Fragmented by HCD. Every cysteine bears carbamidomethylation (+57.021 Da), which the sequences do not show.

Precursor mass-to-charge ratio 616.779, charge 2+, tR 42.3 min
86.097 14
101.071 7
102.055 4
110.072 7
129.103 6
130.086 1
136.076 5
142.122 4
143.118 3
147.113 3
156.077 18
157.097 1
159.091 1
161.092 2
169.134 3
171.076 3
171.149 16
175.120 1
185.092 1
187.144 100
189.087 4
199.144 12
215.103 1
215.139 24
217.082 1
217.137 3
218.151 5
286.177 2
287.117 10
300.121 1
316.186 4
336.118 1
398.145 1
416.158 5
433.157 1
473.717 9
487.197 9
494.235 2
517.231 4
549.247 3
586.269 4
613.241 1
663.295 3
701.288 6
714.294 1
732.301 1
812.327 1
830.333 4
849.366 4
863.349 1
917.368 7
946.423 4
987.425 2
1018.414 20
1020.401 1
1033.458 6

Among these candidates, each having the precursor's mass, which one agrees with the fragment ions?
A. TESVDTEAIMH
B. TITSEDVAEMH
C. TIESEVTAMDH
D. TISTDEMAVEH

Candidate B. Totals of matched b and y ions: 3 for A, 11 for B, 3 for C and 6 for D.

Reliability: 99%
Labelled peaks: y1 156.08 | y2 287.12 | y3 416.16 | y4 487.20 | y5 586.27 | y6 701.29 | y7 830.33 | y8 917.37 | y9 1018.41 | b2 215.14 | b3 316.19 | y3-H2O 398.15 | y7-H2O 812.33 | a2 187.14 | TS-CO internal 161.09 | TS-H2O internal 171.08 | TS internal 189.09 | DV internal 215.10 | SE internal 217.08 | TSED internal 433.16 | imm(L/I) 86.10 | imm(E) 102.06 | imm(H) 110.07